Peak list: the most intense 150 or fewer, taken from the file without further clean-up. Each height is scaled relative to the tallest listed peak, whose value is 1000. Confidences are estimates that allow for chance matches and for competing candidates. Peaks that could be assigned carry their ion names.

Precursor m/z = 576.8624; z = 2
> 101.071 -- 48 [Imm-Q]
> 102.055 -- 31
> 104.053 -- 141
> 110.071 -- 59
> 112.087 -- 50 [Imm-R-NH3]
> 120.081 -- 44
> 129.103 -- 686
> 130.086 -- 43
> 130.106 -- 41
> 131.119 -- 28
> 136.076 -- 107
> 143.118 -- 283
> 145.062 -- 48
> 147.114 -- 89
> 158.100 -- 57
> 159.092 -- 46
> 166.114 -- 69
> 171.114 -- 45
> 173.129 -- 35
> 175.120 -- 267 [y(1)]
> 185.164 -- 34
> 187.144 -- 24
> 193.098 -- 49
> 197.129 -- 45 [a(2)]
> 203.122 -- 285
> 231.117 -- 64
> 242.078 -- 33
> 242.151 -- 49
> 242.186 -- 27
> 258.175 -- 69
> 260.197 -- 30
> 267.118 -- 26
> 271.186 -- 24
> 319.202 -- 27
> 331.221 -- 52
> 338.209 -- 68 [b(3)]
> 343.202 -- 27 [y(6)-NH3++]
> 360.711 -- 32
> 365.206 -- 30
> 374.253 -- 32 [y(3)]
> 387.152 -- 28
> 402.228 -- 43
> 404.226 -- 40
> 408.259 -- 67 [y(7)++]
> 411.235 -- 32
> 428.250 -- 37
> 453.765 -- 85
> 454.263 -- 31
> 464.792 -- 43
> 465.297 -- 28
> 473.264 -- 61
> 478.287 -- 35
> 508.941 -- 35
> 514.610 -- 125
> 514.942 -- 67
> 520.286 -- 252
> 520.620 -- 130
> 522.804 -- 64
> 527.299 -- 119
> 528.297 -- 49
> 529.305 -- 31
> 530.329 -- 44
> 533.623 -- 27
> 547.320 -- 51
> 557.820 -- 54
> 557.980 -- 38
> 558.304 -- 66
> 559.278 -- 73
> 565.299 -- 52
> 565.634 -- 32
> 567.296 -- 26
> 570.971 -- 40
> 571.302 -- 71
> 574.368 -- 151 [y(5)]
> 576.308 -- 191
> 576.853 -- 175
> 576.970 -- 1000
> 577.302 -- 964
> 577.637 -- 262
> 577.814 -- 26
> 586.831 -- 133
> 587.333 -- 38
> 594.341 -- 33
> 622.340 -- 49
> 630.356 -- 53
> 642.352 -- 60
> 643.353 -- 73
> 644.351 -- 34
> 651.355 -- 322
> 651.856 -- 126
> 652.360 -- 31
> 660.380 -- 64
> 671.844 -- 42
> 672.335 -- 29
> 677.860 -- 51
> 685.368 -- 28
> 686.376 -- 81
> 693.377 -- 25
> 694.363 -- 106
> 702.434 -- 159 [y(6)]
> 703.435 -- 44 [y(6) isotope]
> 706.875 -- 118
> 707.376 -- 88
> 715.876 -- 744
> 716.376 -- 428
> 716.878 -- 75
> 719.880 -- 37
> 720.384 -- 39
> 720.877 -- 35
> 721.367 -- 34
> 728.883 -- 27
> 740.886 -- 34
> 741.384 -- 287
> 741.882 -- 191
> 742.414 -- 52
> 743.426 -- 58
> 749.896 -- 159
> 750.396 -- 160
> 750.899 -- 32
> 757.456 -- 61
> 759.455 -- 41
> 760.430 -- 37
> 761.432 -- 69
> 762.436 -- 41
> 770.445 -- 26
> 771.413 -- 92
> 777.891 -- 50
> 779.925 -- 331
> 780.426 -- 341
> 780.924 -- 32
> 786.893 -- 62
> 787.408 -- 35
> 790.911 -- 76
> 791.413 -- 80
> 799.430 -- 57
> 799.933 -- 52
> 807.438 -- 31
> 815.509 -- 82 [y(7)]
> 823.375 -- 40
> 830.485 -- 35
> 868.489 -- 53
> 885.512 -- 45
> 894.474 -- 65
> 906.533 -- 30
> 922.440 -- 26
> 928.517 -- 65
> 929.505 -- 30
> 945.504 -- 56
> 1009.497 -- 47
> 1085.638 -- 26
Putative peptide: [-17.0265]-QIILQTVAKR
Estimated confidence: 0.90
Next best: none
Mods: cyclisation to pyroglutamate on the N-terminus
Formula: C52H93N15O14
Theoretical neutral mass: 1151.7026 Da
Backbone bonds with an ion: 5 of 9
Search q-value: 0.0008
Observed mass: 1151.710 Da

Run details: Sampled organism(s): Acididesulfobacillus acetoxydans. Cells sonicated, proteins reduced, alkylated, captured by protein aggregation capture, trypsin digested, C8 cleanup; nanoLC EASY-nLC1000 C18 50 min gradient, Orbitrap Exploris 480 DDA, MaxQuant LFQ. Enzyme: trypsin. Fragmentation by HCD; spectra measured on Orbitrap Exploris 480.